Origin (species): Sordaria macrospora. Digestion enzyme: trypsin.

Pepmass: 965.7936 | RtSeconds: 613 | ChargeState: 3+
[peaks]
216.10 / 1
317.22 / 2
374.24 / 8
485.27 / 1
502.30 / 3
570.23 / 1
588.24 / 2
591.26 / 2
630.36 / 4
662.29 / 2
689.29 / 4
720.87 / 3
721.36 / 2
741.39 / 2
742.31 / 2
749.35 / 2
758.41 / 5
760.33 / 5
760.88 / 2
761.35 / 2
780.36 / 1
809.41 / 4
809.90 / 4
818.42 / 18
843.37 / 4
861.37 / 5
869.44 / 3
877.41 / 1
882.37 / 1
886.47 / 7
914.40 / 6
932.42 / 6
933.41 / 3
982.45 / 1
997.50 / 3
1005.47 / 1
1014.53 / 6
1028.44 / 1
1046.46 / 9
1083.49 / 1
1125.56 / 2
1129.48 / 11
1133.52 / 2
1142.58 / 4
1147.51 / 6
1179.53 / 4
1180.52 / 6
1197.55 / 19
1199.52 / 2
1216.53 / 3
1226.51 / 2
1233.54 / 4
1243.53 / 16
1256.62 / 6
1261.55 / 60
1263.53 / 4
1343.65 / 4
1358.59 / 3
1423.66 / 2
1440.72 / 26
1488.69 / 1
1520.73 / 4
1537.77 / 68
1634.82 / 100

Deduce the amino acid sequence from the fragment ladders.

The neutral mass is 2894.359 Da for the 3+ precursor at m/z 965.7936.

y ladder, starting at 19.018 for water plus a proton, read from the C-terminus:
y 317.22: +298.20 = a stretch that the mass alone does not identify
y 374.24: +57.02 = G
y 502.30: +128.06 = Q
y 630.36: +128.06 = Q
y 758.41: +128.05 = Q
y 886.47: +128.06 = Q
y 1014.53: +128.06 = Q
y 1142.58: +128.05 = Q
y 1256.62: +114.04 = N
y 1343.65: +87.03 = S
y 1440.72: +97.07 = P
y 1537.77: +97.05 = P
y 1634.82: +97.05 = P
Last y ion to whole peptide (MH+): 1260.55 = a stretch that the mass alone does not identify

Series: b; read from: N-terminus; start: a proton (1.007):
b 588.24: +587.23 = a stretch that the mass alone does not identify
b 689.29: +101.05 = T
b 760.33: +71.04 = A
b 861.37: +101.04 = T
b 932.42: +71.05 = A
b 1046.46: +114.04 = N
b 1147.51: +101.05 = T
b 1261.55: +114.04 = N
b 1358.59: +97.04 = P

These singly charged ions give only part of the sequence: <587.23>TATANTNPPPSNQQQQQQG<298.20>.

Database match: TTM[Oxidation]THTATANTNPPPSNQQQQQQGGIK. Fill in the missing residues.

Gap 587.23 -> TTM[Oxidation]TH (587.237)
Gap 298.20 -> GIK (298.200)
Whole peptide: calculated 2894.358 Da, measured 2894.359.

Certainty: 0.99
Marked peaks:
y3: 317.22
y4: 374.24
y5: 502.30
y6: 630.36
y7: 758.41
y8: 886.47
y9: 1014.53
y10: 1142.58
y11: 1256.62
y12: 1343.65
y13: 1440.72
y13^2: 720.87
y14: 1537.77
y15: 1634.82
b5: 588.24
b6: 689.29
b7: 760.33
b8: 861.37
b9: 932.42
b10: 1046.46
b11: 1147.51
b12: 1261.55
b13: 1358.59
b17^2: 877.41
b19^2: 1005.47
b21^2: 1133.52
b22^2: 1197.55
y5-NH3: 485.27
y7-NH3: 741.39
y8-NH3: 869.44
y9-NH3: 997.50
y10-NH3: 1125.56
y13-NH3: 1423.66
y14-NH3: 1520.73
y14-NH3^2: 760.88
y15-NH3^2: 809.41
b5-H2O: 570.23
b7-H2O: 742.31
b8-H2O: 843.37
b9-H2O: 914.40
b10-H2O: 1028.44
b11-H2O: 1129.48
b12-H2O: 1243.53
a12: 1233.54
NT internal: 216.10